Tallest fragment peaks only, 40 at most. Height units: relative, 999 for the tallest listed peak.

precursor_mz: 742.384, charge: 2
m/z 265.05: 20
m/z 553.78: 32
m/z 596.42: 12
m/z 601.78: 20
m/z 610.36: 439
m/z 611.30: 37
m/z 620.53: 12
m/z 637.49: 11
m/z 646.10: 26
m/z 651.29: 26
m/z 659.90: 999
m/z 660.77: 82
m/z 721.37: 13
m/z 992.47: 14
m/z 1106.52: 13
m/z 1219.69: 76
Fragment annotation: {"y2": 265.05, "b6": 992.47, "b7": 1106.52, "b8": 1219.69}
Candidate: (+304.21)-ESVQDENLVF 90%
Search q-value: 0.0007 | Protein: S-arrestin (Sag, P20443) | Taxon: Mus musculus | Order taken from the database: E1-E6, V9-F10

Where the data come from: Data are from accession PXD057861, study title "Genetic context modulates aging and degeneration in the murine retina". Sample: Mus musculus. Sample details: material: retina; mixed conditions: nine mouse strains at 4, 12 and 18 months, both sexes, plus pooled carrier channel. The proteins underwent trypsin digestion. Acquired on Orbitrap Eclipse with CID. Expect fragment mass errors of up to 0.5 m/z.